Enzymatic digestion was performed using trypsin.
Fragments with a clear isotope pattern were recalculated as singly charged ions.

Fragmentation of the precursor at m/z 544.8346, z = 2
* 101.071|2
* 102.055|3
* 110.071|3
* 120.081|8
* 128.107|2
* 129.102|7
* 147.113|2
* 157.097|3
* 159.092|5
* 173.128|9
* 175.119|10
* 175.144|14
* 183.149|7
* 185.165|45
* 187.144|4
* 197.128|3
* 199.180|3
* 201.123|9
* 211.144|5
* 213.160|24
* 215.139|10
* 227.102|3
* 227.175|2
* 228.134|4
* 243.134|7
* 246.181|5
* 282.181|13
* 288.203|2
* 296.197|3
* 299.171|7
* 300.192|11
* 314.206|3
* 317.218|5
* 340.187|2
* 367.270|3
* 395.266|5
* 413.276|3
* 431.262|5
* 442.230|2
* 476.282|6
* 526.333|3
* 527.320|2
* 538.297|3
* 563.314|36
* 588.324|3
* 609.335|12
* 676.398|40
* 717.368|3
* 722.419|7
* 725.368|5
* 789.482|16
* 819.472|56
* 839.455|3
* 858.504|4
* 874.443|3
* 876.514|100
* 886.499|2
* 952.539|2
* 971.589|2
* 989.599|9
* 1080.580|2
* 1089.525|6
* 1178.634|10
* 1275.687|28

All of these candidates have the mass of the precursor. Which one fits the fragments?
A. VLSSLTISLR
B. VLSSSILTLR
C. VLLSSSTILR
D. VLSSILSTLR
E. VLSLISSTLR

E, which is VLSLISSTLR. Count of matched b and y ions: 7 for A, 7 for B, 7 for C, 8 for D and 11 for E.

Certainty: confident, 99%
Interpreted peaks: {"int. LS-CO": 173.128, "y1": 175.119, "a2": 185.165, "int. TL-CO": 187.144, "int. TL-H2O": 197.128, "int. LI-CO": 199.180, "int. LS": 201.123, "b2": 213.160, "int. TL": 215.139, "int. LI": 227.175, "b3-H2O": 282.181, "y2": 288.203, "int. LSL-H2O": 296.197, "b3": 300.192, "int. LSL": 314.206, "b4-H2O": 395.266, "b4": 413.276, "y4": 476.282, "y5": 563.314, "y6": 676.398, "y7": 789.482, "y8-H2O": 858.504, "y8": 876.514, "y9-H2O": 971.589, "y9": 989.599}